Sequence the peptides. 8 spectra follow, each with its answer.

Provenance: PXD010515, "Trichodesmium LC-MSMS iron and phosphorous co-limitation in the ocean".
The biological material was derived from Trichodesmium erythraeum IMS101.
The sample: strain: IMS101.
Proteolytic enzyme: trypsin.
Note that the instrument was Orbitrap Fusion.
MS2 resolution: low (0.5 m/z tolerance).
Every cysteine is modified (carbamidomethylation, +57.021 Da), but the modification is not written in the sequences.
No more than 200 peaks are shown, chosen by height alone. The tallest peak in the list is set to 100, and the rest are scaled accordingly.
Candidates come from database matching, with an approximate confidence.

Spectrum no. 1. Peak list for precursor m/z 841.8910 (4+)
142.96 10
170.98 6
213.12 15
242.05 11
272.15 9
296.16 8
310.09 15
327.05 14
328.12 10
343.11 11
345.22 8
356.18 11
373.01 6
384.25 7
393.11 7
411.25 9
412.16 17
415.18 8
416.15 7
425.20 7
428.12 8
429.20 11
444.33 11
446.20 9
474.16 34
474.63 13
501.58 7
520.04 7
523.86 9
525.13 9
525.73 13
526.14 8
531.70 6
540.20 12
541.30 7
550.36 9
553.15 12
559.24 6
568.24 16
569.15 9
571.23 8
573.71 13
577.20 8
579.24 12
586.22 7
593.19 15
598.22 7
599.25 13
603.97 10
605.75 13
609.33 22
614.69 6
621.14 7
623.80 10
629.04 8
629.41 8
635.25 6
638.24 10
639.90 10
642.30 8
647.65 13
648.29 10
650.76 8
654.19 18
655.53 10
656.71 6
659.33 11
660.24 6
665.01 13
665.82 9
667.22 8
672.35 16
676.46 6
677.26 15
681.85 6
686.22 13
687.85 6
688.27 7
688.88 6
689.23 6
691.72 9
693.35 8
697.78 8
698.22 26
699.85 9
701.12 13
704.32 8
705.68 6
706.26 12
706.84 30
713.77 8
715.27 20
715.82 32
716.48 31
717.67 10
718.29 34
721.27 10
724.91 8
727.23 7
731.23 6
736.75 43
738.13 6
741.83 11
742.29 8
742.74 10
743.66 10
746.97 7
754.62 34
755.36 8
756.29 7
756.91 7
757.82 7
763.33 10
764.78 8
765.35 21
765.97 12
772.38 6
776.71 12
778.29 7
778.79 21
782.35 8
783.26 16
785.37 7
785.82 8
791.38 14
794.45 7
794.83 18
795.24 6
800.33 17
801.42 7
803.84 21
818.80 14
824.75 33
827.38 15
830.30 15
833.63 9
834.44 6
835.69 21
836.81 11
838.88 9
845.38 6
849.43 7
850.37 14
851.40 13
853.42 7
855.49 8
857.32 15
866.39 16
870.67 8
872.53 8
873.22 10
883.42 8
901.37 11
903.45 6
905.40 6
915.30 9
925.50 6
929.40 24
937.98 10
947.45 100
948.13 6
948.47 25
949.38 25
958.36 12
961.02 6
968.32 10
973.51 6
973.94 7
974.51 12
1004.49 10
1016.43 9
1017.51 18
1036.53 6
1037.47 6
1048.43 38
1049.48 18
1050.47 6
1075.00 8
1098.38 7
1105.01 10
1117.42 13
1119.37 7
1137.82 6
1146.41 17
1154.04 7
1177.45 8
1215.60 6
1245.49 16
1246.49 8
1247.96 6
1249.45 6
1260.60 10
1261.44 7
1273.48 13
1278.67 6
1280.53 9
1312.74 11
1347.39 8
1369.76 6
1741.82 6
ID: ETNTPKEESTQTTVAAAPTETETPSDSSETPK
Posterior probability: 0.90
Close rivals: none
Modified residues: none
Chemical formula: C137H222N36O62
Calculated mass: 3363.5325 Da
Share of listed intensity explained: 19%
Backbone bonds with an ion: 15 of 31
Measured neutral mass: 3363.535 Da
Interpreted peaks: y4 = 474.16 | y6 = 648.29 | y7 = 763.33 | y8 = 850.37 | y9 = 947.45 | y10 = 1048.43 | y11 = 1177.45 | y12 = 1278.67 | y12²⁺ = 639.90 | y14²⁺ = 754.62 | y16²⁺ = 838.88 | b4 = 446.20 | b7 = 800.33 | b9 = 1016.43 | b10 = 1117.42 | b10²⁺ = 559.24 | b11 = 1245.49 | b3-H2O = 327.05 | b4-H2O = 428.12 | b7-H2O = 782.35 | b7-NH3 = 783.26 | b17-H2O = 1741.82 | a7 = 772.38 | b7 M+1 = 801.42 | y10 M+1 = 1049.48 | b11 M+1 = 1246.49

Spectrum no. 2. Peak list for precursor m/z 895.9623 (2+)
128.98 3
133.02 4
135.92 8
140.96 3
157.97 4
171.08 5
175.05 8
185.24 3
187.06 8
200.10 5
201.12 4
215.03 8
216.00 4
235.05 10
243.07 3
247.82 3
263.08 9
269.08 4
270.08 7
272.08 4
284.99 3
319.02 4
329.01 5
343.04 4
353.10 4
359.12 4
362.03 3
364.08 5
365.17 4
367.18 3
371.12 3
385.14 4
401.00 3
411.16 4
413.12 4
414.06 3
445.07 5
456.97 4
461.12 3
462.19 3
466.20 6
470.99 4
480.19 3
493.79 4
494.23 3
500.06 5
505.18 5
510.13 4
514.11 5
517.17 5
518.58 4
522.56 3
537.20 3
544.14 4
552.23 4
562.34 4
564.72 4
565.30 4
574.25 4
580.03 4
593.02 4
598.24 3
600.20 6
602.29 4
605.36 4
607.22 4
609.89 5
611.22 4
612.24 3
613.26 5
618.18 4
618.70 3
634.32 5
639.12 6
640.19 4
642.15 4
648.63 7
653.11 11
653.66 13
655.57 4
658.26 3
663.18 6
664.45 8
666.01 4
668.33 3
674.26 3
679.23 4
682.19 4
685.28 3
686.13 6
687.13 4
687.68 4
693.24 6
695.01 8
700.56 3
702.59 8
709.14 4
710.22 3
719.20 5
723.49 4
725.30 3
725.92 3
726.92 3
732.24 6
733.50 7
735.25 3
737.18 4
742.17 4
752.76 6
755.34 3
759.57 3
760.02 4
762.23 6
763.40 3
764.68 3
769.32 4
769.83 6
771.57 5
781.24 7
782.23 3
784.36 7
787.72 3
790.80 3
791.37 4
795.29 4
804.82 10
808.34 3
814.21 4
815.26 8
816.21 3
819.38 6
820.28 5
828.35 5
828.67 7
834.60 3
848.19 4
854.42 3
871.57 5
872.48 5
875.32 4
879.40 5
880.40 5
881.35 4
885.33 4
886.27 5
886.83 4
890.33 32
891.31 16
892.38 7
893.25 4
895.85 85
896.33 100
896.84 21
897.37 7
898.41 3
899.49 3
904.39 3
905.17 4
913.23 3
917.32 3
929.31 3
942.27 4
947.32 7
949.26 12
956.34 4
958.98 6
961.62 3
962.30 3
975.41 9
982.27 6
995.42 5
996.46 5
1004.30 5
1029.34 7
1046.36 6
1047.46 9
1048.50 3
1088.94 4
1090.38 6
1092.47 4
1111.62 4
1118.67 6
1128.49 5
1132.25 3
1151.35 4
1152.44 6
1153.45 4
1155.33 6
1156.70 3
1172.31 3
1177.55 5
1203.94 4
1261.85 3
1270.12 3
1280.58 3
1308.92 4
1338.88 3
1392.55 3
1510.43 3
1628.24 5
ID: (pyro)-QLREEGIYGVFAAAGAR
Posterior probability: 0.90
Close rivals: none
Modified residues: cyclisation to pyroglutamate on the N-terminus
Chemical formula: C80H123N23O24
Calculated mass: 1789.9111 Da
Share of listed intensity explained: 3%
Backbone bonds with an ion: 4 of 16
Measured neutral mass: 1789.910 Da
Interpreted peaks: y1 = 175.05 | y9 = 819.38 | b4 = 510.13 | b10 = 1128.49 | b6-NH3 = 679.23 | b7-H2O = 791.37 | a6 = 668.33

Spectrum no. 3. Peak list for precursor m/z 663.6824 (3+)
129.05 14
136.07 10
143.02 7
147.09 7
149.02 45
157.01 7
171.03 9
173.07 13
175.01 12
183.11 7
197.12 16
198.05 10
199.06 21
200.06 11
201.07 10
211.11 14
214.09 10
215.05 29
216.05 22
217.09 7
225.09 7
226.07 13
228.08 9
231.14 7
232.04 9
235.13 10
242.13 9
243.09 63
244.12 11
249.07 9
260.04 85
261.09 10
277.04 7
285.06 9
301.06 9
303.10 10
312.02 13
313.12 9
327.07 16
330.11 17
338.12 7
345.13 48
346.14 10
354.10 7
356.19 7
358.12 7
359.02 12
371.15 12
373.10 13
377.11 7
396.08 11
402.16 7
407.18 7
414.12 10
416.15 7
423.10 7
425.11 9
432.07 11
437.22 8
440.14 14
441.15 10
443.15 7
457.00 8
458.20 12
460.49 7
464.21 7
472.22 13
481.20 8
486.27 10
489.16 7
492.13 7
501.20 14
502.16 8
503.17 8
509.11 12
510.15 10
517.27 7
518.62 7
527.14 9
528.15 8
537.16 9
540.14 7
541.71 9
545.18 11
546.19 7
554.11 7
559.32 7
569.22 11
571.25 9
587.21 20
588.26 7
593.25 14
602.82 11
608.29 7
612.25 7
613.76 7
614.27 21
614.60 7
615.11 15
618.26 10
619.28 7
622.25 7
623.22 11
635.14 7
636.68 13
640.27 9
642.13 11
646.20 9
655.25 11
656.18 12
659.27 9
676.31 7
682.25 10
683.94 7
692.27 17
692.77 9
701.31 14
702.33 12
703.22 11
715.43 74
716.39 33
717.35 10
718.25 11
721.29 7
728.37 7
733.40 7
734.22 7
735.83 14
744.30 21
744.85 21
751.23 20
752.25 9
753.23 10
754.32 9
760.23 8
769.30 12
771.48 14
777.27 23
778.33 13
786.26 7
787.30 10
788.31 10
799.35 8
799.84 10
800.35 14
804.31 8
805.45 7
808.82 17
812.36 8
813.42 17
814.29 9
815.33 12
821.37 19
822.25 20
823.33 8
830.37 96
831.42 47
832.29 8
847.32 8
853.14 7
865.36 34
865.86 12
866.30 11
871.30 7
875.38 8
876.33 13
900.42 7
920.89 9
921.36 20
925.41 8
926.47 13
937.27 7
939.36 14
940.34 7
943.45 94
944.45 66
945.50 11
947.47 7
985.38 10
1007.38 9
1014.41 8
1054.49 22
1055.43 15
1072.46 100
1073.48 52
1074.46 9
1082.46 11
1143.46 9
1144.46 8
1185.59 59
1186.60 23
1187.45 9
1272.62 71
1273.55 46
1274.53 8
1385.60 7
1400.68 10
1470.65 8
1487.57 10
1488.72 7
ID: MQLESQSLELDTLRPTK
Posterior probability: 0.99
Close rivals: none
Modified residues: none
Chemical formula: C84H145N23O30S
Calculated mass: 1988.0248 Da
Share of listed intensity explained: 39%
Backbone bonds with an ion: 15 of 16
Measured neutral mass: 1988.025 Da
Interpreted peaks: y1 = 147.09 | y3 = 345.13 | y4 = 501.20 | y5 = 614.27 | y6 = 715.43 | y7 = 830.37 | y8 = 943.45 | y8²⁺ = 472.22 | y9 = 1072.46 | y10 = 1185.59 | y10²⁺ = 593.25 | y11 = 1272.62 | y11²⁺ = 636.68 | y12 = 1400.68 | y13²⁺ = 744.30 | y14²⁺ = 808.82 | y15²⁺ = 865.36 | b2 = 260.04 | b3 = 373.10 | b7 = 804.31 | b15²⁺ = 871.30 | y1-H2O = 129.05 | y2-NH3 = 231.14 | y3-H2O = 327.07 | y7-H2O = 812.36 | b7-H2O = 786.26 | a2 = 232.04 | b13-H2O or y13-NH3 = 1470.65 | y6 M+1 = 716.39 | y7 M+1 = 831.42 | y8 M+1 = 944.45 | y9 M+1 = 1073.48 | y10 M+1 = 1186.60 | y11 M+1 = 1273.55

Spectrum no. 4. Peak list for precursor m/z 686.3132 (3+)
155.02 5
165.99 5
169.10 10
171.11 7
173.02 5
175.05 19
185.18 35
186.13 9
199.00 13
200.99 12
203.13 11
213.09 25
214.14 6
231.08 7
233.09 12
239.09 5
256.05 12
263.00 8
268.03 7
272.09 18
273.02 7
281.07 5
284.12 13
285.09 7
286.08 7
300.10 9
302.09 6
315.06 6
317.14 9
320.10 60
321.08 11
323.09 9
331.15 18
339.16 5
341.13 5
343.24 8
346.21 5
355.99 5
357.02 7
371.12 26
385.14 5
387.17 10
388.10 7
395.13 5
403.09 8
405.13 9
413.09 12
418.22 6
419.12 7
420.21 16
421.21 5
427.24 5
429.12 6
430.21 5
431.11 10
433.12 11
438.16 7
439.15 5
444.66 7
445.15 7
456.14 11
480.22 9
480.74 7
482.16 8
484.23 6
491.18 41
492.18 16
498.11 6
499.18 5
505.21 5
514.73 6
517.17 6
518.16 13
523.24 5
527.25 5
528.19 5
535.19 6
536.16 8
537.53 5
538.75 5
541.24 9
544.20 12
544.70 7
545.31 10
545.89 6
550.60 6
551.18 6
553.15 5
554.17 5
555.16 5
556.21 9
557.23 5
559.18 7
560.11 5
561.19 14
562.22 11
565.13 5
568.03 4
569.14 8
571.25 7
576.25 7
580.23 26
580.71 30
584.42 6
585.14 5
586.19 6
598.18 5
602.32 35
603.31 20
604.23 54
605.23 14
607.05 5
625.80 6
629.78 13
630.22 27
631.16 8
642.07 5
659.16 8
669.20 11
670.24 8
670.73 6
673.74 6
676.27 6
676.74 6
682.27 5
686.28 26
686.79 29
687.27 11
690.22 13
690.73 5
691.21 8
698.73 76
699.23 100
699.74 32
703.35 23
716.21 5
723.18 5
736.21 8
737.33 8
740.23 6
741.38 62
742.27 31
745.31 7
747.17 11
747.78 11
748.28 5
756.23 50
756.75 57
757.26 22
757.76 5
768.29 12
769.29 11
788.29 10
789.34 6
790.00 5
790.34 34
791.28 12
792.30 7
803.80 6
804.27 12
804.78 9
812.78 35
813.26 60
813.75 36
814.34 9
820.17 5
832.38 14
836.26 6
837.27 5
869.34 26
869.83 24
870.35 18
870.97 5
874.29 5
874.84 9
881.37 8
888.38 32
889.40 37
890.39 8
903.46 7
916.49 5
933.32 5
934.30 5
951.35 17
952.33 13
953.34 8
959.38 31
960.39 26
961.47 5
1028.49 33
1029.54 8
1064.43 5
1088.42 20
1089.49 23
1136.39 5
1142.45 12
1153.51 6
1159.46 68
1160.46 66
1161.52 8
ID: GDM(ox)IIDGGNSLYEDTERR
Posterior probability: 0.99
Close rivals: none
Modified residues: oxidation on M3
Chemical formula: C83H133N25O34S
Calculated mass: 2055.9167 Da
Share of listed intensity explained: 18%
Backbone bonds with an ion: 11 of 17
Measured neutral mass: 2055.918 Da
Interpreted peaks: y1 = 175.05 | y2 = 331.15 | y4 = 561.19 | y5 = 676.27 | y12²⁺ = 699.23 | y13²⁺ = 756.75 | y14²⁺ = 813.26 | y15²⁺ = 869.34 | b2 = 173.02 | b3 = 320.10 | b4 = 433.12 | b9 = 889.40 | b11 = 1089.49 | b15-H2O²⁺ = 790.34 | b9 M+1 = 890.39

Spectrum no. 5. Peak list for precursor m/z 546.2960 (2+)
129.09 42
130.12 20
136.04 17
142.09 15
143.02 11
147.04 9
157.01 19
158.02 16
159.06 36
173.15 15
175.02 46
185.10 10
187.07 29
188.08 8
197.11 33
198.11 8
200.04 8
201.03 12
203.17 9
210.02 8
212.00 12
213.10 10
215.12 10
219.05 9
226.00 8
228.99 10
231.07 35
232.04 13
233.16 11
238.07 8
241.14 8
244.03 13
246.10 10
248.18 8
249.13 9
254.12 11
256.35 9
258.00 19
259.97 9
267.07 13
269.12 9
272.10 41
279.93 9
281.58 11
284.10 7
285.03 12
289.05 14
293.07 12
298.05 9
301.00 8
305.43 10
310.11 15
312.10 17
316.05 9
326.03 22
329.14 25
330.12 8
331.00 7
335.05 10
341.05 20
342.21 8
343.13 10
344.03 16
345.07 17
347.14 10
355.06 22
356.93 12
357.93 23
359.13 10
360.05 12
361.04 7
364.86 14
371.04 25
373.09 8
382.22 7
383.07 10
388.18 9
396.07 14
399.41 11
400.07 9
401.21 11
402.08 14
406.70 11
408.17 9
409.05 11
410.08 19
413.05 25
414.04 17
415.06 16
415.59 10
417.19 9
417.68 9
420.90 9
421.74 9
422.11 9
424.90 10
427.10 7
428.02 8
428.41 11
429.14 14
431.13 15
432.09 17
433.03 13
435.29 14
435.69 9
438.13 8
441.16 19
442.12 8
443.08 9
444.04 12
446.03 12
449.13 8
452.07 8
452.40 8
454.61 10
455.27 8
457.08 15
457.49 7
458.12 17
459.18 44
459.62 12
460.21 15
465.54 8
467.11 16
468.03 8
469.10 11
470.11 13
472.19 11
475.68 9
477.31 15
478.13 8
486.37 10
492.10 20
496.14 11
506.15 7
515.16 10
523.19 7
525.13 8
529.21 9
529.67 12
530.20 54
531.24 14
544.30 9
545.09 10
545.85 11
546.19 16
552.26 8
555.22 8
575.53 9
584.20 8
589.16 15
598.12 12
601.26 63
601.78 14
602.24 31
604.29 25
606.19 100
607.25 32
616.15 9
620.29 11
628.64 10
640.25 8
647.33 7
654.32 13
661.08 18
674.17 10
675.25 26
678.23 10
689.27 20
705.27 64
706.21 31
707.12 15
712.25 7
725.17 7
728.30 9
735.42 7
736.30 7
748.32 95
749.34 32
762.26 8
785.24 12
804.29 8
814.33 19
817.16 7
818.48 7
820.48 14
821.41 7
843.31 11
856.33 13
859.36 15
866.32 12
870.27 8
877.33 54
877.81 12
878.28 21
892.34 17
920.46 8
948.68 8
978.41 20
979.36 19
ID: LTEFAAGINR
Posterior probability: 0.99
Close rivals: none
Modified residues: none
Chemical formula: C48H78N14O15
Calculated mass: 1090.5771 Da
Share of listed intensity explained: 21%
Backbone bonds with an ion: 9 of 9
Measured neutral mass: 1090.577 Da
Interpreted peaks: y1 = 175.02 | y2 = 289.05 | y3 = 402.08 | y4 = 459.18 | y5 = 530.20 | y6 = 601.26 | y7 = 748.32 | y8 = 877.33 | y9 = 978.41 | b2 = 215.12 | b3 = 344.03 | y1-H2O = 157.01 | y2-NH3 = 272.10 | y4-H2O = 441.16 | b2-H2O = 197.11 | a2 = 187.07 | y5 M+1 = 531.24 | y7 M+1 = 749.34

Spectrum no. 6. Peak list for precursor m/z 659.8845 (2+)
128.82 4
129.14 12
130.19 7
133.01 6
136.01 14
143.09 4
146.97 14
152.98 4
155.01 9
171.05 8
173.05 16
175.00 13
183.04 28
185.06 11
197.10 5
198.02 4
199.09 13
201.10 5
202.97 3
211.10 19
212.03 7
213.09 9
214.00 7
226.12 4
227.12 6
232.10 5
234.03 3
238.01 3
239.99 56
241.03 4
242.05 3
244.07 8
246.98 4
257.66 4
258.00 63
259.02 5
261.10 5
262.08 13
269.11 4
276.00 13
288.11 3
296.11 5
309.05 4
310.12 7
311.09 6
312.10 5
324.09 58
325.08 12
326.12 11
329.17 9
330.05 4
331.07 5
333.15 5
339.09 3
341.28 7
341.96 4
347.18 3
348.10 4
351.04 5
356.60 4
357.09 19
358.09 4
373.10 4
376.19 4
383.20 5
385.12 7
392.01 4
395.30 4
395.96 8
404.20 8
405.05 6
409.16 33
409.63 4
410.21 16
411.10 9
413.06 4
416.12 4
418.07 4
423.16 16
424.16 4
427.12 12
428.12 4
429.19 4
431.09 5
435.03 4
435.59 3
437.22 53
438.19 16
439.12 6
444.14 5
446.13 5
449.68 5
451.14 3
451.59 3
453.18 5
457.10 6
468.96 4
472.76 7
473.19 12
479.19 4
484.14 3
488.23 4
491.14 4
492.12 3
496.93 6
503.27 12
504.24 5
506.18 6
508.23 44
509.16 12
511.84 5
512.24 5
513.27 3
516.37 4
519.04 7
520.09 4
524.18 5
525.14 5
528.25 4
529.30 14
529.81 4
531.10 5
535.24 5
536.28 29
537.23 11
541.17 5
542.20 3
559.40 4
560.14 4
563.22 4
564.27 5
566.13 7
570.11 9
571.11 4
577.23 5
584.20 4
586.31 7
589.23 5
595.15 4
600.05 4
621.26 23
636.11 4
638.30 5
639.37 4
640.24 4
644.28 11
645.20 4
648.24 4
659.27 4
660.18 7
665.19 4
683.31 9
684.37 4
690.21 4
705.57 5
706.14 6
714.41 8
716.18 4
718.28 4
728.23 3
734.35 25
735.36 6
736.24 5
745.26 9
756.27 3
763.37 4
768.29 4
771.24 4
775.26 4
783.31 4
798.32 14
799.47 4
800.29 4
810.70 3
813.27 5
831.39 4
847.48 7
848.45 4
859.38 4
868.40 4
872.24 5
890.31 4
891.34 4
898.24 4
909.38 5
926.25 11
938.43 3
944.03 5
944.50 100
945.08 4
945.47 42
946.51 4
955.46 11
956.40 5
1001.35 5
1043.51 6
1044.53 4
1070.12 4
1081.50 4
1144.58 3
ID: SSTVPLLIVFDK
Posterior probability: 0.99
Close rivals: none
Modified residues: none
Chemical formula: C62H103N13O18
Calculated mass: 1317.7544 Da
Share of listed intensity explained: 24%
Backbone bonds with an ion: 9 of 11
Measured neutral mass: 1317.754 Da
Interpreted peaks: y2 = 262.08 | y3 = 409.16 | y4 = 508.23 | y5 = 621.26 | y6 = 734.35 | y7 = 847.48 | y8 = 944.50 | b2 = 175.00 | b3 = 276.00 | y2-H2O = 244.07 | b3-H2O = 258.00 | b4-H2O = 357.09 | a5 = 444.14 | a2 or y1 = 146.97 | b4-H2O M+1 = 358.09 | y4 M+1 = 509.16 | y6 M+1 = 735.36 | y7 M+1 = 848.45

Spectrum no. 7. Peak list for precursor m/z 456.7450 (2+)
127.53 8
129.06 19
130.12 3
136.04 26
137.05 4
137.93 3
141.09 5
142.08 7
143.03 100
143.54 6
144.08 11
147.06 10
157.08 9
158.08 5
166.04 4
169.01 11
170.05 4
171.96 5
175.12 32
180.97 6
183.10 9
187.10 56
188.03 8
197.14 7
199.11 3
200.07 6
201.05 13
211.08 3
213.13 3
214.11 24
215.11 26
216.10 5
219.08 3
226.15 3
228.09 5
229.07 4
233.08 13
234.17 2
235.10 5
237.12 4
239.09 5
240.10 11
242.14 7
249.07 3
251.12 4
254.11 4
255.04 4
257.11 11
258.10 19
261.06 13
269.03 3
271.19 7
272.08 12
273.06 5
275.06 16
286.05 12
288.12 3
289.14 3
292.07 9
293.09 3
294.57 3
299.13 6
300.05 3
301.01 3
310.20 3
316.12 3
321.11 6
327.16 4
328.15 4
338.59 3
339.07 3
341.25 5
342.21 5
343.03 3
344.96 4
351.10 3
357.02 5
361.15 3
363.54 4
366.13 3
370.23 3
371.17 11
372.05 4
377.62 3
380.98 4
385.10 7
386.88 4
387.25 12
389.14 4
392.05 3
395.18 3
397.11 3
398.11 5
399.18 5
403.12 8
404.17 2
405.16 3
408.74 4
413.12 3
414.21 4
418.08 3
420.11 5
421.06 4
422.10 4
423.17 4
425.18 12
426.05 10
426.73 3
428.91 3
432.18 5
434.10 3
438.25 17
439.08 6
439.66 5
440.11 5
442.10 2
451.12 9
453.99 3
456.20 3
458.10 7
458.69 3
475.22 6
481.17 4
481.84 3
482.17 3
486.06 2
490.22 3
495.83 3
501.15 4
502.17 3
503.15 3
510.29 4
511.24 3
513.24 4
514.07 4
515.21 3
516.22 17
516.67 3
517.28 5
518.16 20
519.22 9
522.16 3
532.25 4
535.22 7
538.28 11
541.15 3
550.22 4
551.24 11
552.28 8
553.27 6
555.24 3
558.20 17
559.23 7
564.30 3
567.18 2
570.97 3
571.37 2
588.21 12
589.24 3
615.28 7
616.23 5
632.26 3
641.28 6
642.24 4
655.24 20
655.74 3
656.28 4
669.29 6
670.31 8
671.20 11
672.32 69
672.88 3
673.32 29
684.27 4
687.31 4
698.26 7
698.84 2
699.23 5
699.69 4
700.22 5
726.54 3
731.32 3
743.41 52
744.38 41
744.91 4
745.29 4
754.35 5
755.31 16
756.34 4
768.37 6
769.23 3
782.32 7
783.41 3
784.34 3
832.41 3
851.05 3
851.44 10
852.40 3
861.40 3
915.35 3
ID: DVFLYQK
Posterior probability: 0.90
Close rivals: none
Modified residues: none
Chemical formula: C44H65N9O12
Calculated mass: 911.4753 Da
Share of listed intensity explained: 15%
Backbone bonds with an ion: 5 of 6
Measured neutral mass: 911.475 Da
Interpreted peaks: y1 = 147.06 | y2 = 275.06 | y3 = 438.25 | y4 = 551.24 | b2 = 215.11 | b4 = 475.22 | y1-H2O = 129.06 | y2-H2O = 257.11 | y2-NH3 = 258.10 | a2 = 187.10 | Y immonium = 136.04 | y3 M+1 = 439.08

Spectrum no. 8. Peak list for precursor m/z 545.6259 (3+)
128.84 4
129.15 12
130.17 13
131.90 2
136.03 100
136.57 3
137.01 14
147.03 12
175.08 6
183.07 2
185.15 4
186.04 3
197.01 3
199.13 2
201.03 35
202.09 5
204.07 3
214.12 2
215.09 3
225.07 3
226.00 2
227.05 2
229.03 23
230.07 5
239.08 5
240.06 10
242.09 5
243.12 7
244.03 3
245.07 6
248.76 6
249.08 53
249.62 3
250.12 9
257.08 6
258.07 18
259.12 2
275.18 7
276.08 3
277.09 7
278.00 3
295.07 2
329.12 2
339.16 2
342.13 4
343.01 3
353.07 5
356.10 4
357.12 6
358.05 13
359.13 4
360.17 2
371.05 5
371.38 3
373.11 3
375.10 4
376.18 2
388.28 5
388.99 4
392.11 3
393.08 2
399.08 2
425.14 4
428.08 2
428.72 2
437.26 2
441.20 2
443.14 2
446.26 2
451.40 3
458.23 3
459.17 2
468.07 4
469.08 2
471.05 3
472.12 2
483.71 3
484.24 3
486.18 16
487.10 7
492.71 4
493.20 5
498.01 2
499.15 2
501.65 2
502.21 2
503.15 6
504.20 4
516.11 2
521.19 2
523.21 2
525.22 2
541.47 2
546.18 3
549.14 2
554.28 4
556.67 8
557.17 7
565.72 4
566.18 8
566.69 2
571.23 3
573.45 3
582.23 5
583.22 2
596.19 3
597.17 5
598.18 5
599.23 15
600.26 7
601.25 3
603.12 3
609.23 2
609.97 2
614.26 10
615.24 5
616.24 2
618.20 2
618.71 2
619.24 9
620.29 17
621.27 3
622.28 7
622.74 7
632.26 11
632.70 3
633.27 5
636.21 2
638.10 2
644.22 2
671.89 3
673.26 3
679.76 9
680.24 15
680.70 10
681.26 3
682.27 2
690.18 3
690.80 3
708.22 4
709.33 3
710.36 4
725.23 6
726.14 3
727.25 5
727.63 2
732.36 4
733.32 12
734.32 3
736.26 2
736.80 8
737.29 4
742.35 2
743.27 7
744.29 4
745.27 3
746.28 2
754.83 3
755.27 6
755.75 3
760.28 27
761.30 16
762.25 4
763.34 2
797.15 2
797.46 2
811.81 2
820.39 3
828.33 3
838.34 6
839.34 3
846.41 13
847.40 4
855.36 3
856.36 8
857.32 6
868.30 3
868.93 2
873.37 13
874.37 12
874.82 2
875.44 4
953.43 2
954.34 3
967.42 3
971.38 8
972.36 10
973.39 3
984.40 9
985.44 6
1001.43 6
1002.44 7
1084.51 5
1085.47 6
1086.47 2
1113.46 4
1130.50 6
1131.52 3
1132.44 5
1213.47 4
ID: YIDLEQIKEDIQK
Posterior probability: 0.99
Close rivals: none
Modified residues: none
Chemical formula: C73H119N17O25
Calculated mass: 1633.8563 Da
Share of listed intensity explained: 34%
Backbone bonds with an ion: 10 of 12
Measured neutral mass: 1633.856 Da
Interpreted peaks: y1 = 147.03 | y2 = 275.18 | y4 = 503.15 | y5 = 632.26 | y6 = 760.28 | y7 = 873.37 | y8 = 1001.43 | y9 = 1130.50 | y9²⁺ = 566.18 | y11²⁺ = 680.24 | b2 = 277.09 | b3 = 392.11 | b9 = 1132.44 | b11²⁺ = 680.70 | y2-NH3 = 258.07 | y4-NH3 = 486.18 | y5-H2O = 614.26 | y7-NH3 = 856.36 | y8-NH3 = 984.40 | y9-H2O²⁺ = 556.67 | a2 = 249.08 | y1-H2O or y2-H2O²⁺ = 129.15 | Y immonium = 136.03 | y4-NH3 M+1 = 487.10 | y6 M+1 = 761.30 | y9 M+1 = 1131.52